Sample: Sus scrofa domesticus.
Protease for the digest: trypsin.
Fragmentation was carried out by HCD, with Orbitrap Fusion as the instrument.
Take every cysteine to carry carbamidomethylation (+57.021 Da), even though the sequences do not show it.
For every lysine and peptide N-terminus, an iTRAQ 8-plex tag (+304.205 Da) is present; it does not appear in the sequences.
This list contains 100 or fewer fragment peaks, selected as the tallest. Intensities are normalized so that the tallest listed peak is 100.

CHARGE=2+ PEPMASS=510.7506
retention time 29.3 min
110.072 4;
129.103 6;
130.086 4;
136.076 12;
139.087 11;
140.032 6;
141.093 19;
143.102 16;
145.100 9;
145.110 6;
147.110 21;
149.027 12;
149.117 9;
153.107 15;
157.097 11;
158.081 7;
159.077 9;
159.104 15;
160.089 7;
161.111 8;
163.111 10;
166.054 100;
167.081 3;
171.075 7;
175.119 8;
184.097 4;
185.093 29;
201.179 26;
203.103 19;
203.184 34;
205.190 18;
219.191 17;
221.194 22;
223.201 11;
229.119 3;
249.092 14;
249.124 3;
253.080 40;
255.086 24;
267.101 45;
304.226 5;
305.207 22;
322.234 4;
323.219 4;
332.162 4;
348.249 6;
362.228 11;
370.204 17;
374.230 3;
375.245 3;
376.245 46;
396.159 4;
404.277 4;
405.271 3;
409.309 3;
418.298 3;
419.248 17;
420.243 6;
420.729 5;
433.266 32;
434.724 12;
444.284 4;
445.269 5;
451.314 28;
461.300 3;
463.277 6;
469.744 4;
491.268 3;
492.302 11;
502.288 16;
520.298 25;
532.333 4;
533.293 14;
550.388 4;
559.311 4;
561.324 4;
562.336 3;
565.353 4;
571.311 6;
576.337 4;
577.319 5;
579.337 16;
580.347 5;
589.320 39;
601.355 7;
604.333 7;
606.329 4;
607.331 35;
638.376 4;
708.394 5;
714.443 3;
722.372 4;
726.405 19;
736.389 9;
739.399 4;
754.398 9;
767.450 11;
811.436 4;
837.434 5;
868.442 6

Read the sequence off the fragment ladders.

The precursor has m/z 510.7506 and charge 2+, which gives a neutral mass of 1019.487 Da.

b ladder, starting at 1.007 for a proton, read from the N-terminus:
b1 376.245: +375.238 = A with the terminal +304.21
b2 433.266: +57.021 = G
b3 520.298: +87.032 = S
b4 607.331: +87.033 = S
b5 754.398: +147.067 = F
Interval from the last b ion to the full peptide (MH+ less H2O): 248.09 = possibly M(+15.99) + T (order not shown)

Putting the steps together: AGSSF(248.09 Da). This is not a full sequence.

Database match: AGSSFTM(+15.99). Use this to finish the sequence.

Gap 248.09 -> TM(+15.99) (248.083)
Total: 1019.490 Da calculated, 1019.487 Da from the precursor.

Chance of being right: 0.99
Annotated peaks: y1 = 166.054, y2-CH4SO = 203.103, y2-H2O = 249.092, y2 = 267.101, a1 = 348.249, b1 = 376.245, y3-H2O = 396.159, a2 = 405.271, b2 = 433.266, a3 = 492.302, b3-H2O = 502.288, b3 = 520.298, a4 = 579.337, b4-H2O = 589.320, b4 = 607.331, a5 = 726.405, b5-H2O = 736.389, b5 = 754.398, b6-H2O = 837.434